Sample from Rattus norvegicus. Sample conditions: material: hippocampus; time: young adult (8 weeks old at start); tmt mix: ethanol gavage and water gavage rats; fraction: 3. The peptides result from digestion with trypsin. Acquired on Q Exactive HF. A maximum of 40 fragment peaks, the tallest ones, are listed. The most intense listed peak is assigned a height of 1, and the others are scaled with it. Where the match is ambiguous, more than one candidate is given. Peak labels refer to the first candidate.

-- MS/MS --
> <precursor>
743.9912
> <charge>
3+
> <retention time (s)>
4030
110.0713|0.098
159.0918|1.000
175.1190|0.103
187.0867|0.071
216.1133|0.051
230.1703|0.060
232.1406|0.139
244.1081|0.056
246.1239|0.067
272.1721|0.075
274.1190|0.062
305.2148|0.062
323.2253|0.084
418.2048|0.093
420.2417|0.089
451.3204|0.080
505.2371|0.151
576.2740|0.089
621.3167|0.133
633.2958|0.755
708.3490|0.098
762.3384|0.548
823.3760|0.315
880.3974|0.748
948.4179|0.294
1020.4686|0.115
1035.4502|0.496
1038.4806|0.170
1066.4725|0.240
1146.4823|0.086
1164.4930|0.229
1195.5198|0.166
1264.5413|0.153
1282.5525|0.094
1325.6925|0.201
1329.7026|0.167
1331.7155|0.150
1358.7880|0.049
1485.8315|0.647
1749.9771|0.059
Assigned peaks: 159.09 -> imm. W | 175.12 -> y1 | 216.11 -> int GW-CO | 232.14 -> y2 | 244.11 -> int GW | 246.12 -> int SW-CO | 274.12 -> int SW | 305.21 -> intact tag | 418.20 -> y4 | 420.24 -> b1 | 505.24 -> y5 | 576.27 -> y6 | 621.32 -> b3 | 633.30 -> y7 | 708.35 -> b4 | 762.34 -> y8 | 823.38 -> b5 | 880.40 -> b6 | 948.42 -> y9 | 1035.45 -> y10 | 1038.48 -> a7 | 1066.47 -> b7 | 1146.48 -> y11-H2O | 1164.49 -> y11 | 1195.52 -> b8 | 1264.54 -> b9-H2O | 1282.55 -> b9
First choice: [+304.2071]-N[+0.9840]SNSDGWESWEGASGEGR
Conf.: fairly high
PTMs: a TMTpro tag on the N-terminus and deamidation on N1 | Formula: C86[13C]7H133N25[15N]2O37 | Calculated monoisotopic mass: 2228.9531 Da | Precursor error: -0.6 ppm | Bond coverage: 15 of 17 | Protein: ADP-ribosylation factor GTPase-activating protein 1 (Arfgap1, Q62848) | Location: 376-393 | Taxon: Rattus norvegicus | Precursor neutral mass: 2228.952 Da | Order taken from the database: S2-N3, G15-E16